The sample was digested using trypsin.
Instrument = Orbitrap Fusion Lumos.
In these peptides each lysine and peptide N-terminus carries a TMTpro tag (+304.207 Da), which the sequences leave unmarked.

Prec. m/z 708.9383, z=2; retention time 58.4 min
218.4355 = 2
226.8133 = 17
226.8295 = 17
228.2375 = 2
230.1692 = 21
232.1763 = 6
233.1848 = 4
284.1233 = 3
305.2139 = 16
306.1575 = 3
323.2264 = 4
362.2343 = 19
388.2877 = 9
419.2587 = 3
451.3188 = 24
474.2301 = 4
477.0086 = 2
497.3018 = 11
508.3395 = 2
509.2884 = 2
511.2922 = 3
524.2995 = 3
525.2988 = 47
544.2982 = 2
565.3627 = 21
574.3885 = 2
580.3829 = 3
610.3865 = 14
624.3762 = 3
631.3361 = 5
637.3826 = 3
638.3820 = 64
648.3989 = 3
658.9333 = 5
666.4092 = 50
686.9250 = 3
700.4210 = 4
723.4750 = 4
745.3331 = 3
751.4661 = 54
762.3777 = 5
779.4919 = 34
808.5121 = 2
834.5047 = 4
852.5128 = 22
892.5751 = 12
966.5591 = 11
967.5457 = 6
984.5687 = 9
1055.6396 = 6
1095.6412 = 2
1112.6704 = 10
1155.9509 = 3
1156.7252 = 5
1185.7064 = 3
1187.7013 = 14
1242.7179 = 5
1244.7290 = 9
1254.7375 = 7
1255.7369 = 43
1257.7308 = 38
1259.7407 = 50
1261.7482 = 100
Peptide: GYIITNK (almost certain)
Molecular formula: C53[13C]14H111N11[15N]4O17
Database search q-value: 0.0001
Measured neutral mass: 1415.862 Da
Assignments:
305.2139,cleaved tag
362.2343,b1+
451.3188,y1+
497.3018,a2+
525.2988,b2+
565.3627,y2+
610.3865,a3+
638.3820,b3+
648.3989,y3-H2O+
666.4092,y3+
700.4210,prec-NH3++
723.4750,a4+
751.4661,b4+
779.4919,y4+
834.5047,b5-H2O+
852.5128,b5+
892.5751,y5+
966.5591,b6+
1055.6396,y6+